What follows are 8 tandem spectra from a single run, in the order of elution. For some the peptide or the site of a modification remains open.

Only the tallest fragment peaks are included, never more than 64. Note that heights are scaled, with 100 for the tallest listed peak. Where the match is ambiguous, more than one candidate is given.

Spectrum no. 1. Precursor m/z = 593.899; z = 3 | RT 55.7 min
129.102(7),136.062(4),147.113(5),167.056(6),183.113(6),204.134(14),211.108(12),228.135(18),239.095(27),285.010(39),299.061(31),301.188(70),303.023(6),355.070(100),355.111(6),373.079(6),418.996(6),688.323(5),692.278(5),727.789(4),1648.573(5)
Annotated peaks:
147.11  y1 +K
204.13  y2 +G
301.19  y3 +P
688.32  y7
228.14  b2 +LN
129.10  y1-H2O
692.28  y14-H3PO4++
727.79  y15-H3PO4++
211.11  b2-NH3
Putative peptide: LNADS(+79.97)DDGSHGSQDPGK
Match confidence: low, 45%
Other possibilities: LNADSDDGS(+79.97)HGSQDPGK (low, 40%)
Positional isomers that this scan does not fully resolve.
Source protein: RNA-binding protein Musashi homolog 1 (msi-1, G5EFS2)
Species: Caenorhabditis elegans

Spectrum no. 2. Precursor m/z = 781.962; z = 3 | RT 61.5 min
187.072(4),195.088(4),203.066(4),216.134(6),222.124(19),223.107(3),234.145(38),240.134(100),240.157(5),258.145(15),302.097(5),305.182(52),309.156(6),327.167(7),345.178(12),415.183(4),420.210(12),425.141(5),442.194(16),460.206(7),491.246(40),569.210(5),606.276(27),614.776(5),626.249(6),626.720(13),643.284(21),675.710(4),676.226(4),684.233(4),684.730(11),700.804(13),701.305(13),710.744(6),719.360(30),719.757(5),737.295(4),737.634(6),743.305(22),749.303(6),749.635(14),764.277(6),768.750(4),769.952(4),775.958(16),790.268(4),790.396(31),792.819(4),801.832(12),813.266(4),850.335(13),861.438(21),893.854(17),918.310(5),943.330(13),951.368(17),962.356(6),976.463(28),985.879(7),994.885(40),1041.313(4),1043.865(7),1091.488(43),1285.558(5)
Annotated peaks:
234.15  y2 +SK
305.18  y3 +A
420.21  y4 +D
491.25  y5 +A
606.28  y6 +D
719.36  y7 +L
790.40  y8 +A
861.44  y9 +A
976.46  y10 +D
1091.49  y11 +D
614.78  y12++ +H
1285.56  y13 +G
643.28  y13++
700.80  y14++ +D
801.83  y16++ +SD
1043.87  y20++
258.15  b2 +EK
345.18  b3 +S
460.21  b4 +D
813.27  b15++
216.13  y2-H2O
792.82  y16-H2O++
850.34  y17-H2O++
893.85  y18-H3PO4++
951.37  y19-H3PO4++
994.89  y20-H3PO4++
240.13  b2-H2O
327.17  b3-H2O
442.19  b4-H2O
1041.31  b9-H2O
675.71  b12-H2O++
768.75  b14-H2O++
764.28  b15-H3PO4++
918.31  b17-H2O++
749.30  precursor-H3PO4+++
775.96  precursor-H2O+++
187.07  DA internal
195.09  GH internal
203.07  SD internal
302.10  DDA internal
415.18  LDAD internal
425.14  DDGH internal
701.31  y14++ isotope
749.64  precursor-H3PO4+++ isotope
Putative peptide: EKSDS(+79.97)DSDDGHDDAALDADASK
Match confidence: low, 55%
Other possibilities: EKSDSDS(+79.97)DDGHDDAALDADASK (low, 45%)
Positional isomers that this scan does not fully resolve.
Source protein: Striatin N-terminal domain-containing protein (cash-1, G5EE12)
Species: Caenorhabditis elegans

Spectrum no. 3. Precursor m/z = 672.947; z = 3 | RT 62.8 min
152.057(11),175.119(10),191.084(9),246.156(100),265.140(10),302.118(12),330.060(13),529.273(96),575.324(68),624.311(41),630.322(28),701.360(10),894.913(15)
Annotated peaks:
175.12  y1 +R
246.16  y2 +A
529.27  y5 +PAD
265.14  y5++
630.32  y6 +T
701.36  y7 +A
302.12  b3-H3PO4
Putative peptide: MS(+79.97)TVDREDSTNATPADAR
Match confidence: very low, 35%
Other possibilities: MSTVDREDS(+79.97)TNATPADAR (very low, 25%); MST(+79.97)VDREDSTNATPADAR (very low, 20%); MSTVDREDST(+79.97)NATPADAR (very low, 10%)
Positional isomers that this scan does not fully resolve.
Source protein: RAVE complex protein Rav1 C-terminal domain-containing protein (rbc-1, A0A4V0IKJ4)
Species: Caenorhabditis elegans

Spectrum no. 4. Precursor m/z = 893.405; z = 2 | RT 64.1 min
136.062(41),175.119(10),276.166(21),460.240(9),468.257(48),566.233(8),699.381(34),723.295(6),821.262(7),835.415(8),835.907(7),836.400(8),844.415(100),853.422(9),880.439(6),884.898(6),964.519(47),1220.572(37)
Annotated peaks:
175.12  y1 +R
276.17  y2 +T
880.44  y8
1220.57  y11 +PNE
566.23  b4
468.26  b4-H3PO4
844.42  precursor-H3PO4++
884.90  precursor-NH3++
Putative peptide: LRES(+79.97)PNETVTSSETR
Match confidence: fairly high, 90%
Formula: C68H117N22O32P
Explained intensity: 57%
Bonds covered: 4 of 14
Source protein: TPR_MLP1_2 domain-containing protein (npp-21, Q5WRT9)
Species: Caenorhabditis elegans
Stretches of unproven order: L1-S4, P5-E7, T8-E13

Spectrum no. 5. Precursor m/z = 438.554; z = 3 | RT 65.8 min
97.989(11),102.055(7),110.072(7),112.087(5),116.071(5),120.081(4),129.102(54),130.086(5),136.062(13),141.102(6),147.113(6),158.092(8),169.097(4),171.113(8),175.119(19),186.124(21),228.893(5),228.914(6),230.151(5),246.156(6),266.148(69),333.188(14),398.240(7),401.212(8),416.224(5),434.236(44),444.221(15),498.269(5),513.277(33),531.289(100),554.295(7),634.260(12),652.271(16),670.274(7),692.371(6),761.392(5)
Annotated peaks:
175.12  y1 +R
246.16  y2 +A
333.19  y3 +S
434.24  y4 +T
531.29  y5 +P
266.15  y5++
230.15  b2 +KT
158.09  y1-NH3
416.22  y4-H2O
513.28  y5-H2O
401.21  y8-NH3++
398.24  b4-H3PO4
652.27  b6-H2O
112.09  imm. R-NH3
Putative peptide: KTS(+79.97)VSSLPTSAR
Match confidence: medium, 70%
Other possibilities: KTSVS(+79.97)SLPTSAR (very low, 15%); KTSVSS(+79.97)LPTSAR (very low, 5%)
Positional isomers that this scan does not fully resolve.
Source protein: Protein unc-33 (unc-33, Q01630)
Species: Caenorhabditis elegans

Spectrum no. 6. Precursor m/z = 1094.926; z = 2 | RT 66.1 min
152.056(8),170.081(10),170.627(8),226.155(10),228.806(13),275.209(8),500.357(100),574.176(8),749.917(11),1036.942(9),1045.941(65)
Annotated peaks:
275.21  y2 +KK
500.36  y4 +PK
574.18  b5-H3PO4
1045.94  precursor-H3PO4++
226.16  PK internal
Putative peptide: (-17.03)-QYDS(+79.97)DGDDDEEEEVPKKK
Match confidence: low, 55%
Other possibilities: (-17.03)-QY(+79.97)DSDGDDDEEEEVPKKK (very low, 5%)
Positional isomers that this scan does not fully resolve.

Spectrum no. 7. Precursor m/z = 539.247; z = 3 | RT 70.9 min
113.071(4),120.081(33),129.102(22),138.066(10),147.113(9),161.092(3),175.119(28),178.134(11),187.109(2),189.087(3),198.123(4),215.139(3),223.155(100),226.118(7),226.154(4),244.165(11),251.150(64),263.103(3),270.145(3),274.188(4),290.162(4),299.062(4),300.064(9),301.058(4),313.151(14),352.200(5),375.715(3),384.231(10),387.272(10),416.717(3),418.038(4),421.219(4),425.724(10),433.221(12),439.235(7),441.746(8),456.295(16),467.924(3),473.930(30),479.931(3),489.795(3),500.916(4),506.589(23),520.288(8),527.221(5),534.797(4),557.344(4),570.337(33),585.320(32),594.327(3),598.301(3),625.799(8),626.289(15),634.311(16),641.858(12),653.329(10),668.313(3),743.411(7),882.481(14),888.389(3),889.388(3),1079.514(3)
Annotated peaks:
175.12  y1 +R
274.19  y2 +V
387.27  y3 +L
668.31  y5 +NS(+79.97)
251.15  b2 +HI
352.20  b3 +T
439.24  b4 +S
653.33  b6 +VD
456.30  y4-H3PO4
570.34  y5-H3PO4
433.22  y7-H3PO4++
634.31  y11-H3PO4++
421.22  b4-H2O
520.29  b5-H2O
425.72  b8-H3PO4++
223.16  a2
506.59  precursor-H3PO4+++
161.09  TS-CO internal
187.11  SV internal
189.09  TS internal
215.14  IT internal
Putative peptide: HITSVDS(+79.97)KNS(+79.97)LVR
Match confidence: high, 99%
Formula: C61H108N20O27P2
Explained intensity: 52%
Bonds covered: 8 of 12
Stretches of unproven order: H1-I2, V5-D6, S7-K8, N9-S10

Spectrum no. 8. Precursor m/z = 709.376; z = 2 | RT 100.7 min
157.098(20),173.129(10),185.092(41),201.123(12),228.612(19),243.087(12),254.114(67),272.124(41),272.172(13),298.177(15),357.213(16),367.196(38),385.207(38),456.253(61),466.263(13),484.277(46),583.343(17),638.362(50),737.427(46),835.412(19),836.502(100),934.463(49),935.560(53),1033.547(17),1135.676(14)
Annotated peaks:
272.17  y2 +PR
456.25  y4 +PS
835.41  y7 +VIS(+79.97)
934.46  y8 +V
1033.55  y9 +V
185.09  b2 +SP
272.12  b3 +S
385.21  b4 +L
484.28  b5 +V
583.34  b6 +V
638.36  y6-H3PO4
737.43  y7-H3PO4
836.50  y8-H3PO4
935.56  y9-H3PO4
1135.68  y11-H3PO4
254.11  b3-H2O
367.20  b4-H2O
466.26  b5-H2O
157.10  a2
357.21  a4
173.13  SL-CO internal
201.12  SL internal
298.18  PSL internal
Putative peptide: SPSLVVVIS(+79.97)PSPR
Match confidence: high, 98%
Formula: C60H105N16O21P
Explained intensity: 96%
Bonds covered: 7 of 12
Source protein: SPerm CHromatin enriched (spch-1, Q17626)
Species: Caenorhabditis elegans
Stretches of unproven order: S1-P2, V7-S9, P10-S11, P12-R13

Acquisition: This sample is of Caenorhabditis elegans origin. Young adult worms sonicated in PTS buffer; biotinylated proteins enriched on streptavidin agarose; reduced, alkylated, trypsin digested, detergent removed, C18 desalted. Proteolysis: trypsin. Data were collected with HCD fragmentation on Q Exactive HF.